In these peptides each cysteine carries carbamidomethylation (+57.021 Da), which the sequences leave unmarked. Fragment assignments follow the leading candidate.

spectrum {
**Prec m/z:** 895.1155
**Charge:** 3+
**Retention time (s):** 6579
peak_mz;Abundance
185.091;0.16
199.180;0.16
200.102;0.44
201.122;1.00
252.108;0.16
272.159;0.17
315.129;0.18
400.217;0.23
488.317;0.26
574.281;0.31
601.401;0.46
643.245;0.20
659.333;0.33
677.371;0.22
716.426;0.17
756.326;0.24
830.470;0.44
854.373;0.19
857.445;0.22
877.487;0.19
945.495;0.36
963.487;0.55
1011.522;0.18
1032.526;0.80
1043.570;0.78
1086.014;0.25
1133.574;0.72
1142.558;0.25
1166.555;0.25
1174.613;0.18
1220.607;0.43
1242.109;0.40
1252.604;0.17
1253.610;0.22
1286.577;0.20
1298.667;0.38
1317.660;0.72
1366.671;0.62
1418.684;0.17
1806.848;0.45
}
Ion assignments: y4 at 488.317, y5 at 601.401, y6 at 716.426, y7 at 830.470, y8 at 945.495, y9 at 1032.526, y10 at 1133.574, y11 at 1220.607, y12 at 1317.660, y12^2 at 659.333, y16 at 1806.848, y19^2 at 1086.014, y20^2 at 1142.558, y22^2 at 1242.109, b2 at 201.122, b3 at 272.159, b4 at 400.217, b8 at 877.487, b12 at 1366.671, internal PS at 185.091, internal AQ at 200.102, internal NH at 252.108
Top candidate: TVAQIINHPDYNPSTSDNDISLLR, probability 99%
Modified residues: none
Formula: C115H183N33O41
Calculated monoisotopic mass: 2682.3249 Da
Share of listed intensity explained: 65%
Bond coverage: 14 of 23
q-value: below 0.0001
Order taken from the database: T1-V2, I6-H8, P9-N12, S21-R24

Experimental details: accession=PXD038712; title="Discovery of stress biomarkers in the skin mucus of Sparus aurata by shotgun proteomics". In terms of species, the sample is from Sparus aurata. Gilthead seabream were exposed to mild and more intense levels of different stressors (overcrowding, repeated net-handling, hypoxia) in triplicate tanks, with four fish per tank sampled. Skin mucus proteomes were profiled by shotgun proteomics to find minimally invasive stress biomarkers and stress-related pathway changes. Experimental condition: material: skin mucus; treatment: hypoxia. Digestion: trypsin. Instrument: Q Exactive.